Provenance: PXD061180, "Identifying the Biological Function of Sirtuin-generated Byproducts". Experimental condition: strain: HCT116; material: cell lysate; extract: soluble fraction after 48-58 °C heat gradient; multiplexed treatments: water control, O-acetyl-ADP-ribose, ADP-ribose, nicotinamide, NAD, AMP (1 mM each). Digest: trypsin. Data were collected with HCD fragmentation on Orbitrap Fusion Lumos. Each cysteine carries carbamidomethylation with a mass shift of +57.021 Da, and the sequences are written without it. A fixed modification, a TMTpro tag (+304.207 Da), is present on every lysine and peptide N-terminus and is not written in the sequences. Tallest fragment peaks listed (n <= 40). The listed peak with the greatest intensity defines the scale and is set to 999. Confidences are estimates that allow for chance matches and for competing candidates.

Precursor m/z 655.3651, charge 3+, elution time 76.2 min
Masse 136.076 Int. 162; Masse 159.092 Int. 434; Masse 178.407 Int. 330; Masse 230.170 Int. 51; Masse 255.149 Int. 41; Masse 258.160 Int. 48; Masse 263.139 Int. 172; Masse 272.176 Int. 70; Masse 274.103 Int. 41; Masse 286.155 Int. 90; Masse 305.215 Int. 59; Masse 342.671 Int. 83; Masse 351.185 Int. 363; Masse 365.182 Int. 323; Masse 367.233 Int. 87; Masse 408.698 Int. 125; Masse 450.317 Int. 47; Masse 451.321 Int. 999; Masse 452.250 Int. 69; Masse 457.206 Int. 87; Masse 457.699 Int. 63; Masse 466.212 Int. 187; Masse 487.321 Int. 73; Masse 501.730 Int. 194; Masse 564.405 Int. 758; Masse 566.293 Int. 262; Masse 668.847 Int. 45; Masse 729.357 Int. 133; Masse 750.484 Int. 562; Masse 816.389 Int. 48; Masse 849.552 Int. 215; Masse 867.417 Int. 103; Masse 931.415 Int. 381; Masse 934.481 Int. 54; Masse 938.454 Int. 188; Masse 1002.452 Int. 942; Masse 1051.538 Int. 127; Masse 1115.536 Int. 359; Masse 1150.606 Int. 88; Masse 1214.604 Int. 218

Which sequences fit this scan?
M[Oxidation]NYSDAIVWLK
Conf.: 0.99

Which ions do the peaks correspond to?
y1 (451.321); b6 (1002.452); y2 (564.405); y3 (750.484); imm(W) (159.092); b5 (931.415); b7 (1115.536); b2 (566.293); b8 (1214.604); y4 (849.552); b6-CH4SO (938.454); imm(Y) (136.076); b3 (729.357); b7-CH4SO (1051.538); b5-CH4SO (867.417); int VW (286.155); b8-CH4SO (1150.606); y3-NH3++ (367.233); b1 (452.250); tag ion (305.215); b4 (816.389); int VW-CO (258.160); int SDA (274.103)